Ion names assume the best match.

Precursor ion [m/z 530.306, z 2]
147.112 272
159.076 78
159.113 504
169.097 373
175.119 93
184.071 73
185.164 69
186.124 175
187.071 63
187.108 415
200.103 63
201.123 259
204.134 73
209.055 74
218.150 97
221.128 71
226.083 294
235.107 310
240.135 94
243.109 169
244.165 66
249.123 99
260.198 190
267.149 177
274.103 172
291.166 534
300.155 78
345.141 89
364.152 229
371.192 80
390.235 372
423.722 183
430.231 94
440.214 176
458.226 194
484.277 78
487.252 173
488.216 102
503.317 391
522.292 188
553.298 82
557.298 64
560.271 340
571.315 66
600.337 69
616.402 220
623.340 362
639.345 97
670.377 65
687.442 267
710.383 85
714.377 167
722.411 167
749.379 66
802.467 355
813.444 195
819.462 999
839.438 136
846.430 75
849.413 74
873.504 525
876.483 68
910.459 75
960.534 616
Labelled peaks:
147.112,y1 +K
204.134,y2 +G
291.166,y3 +S
390.235,y4 +V
503.317,y5 +L
616.402,y6 +L
687.442,y7 +A
802.467,y8 +D
873.504,y9 +A
960.534,y10 +S
187.108,b2 +VS
557.298,b6
670.377,b7 +L
186.124,y2-H2O
169.097,b2-H2O
240.135,b3-H2O
159.113,a2
159.076,int. SA
187.071,int. AD
274.103,int. SAD
300.155,int. DAL
345.141,int. SADA
371.192,int. ADAL
Ranked matches:
1. VSADALLVSGK - 0.99
Elemental formula: C46H82N12O16 | Calculated mass: 1058.5972 Da | Measured neutral mass: 1058.597 Da | Order not fixed by the main ion series: none
Probably mixed in: FTVNLGGEPK (2+, m/z 531.29): y2 244.165, b2 249.123, y4 430.231, y5 487.252, y6 600.337, y7 714.377, y8 813.444

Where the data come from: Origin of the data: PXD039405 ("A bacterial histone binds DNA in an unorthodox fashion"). Sample conditions: organism: Bdellovibrio bacteriovorus; material: cells; extract: whole cell extract; method: Q Exactive, HCD, 120 min gradient. Digest: trypsin. Fragmentation was carried out by HCD.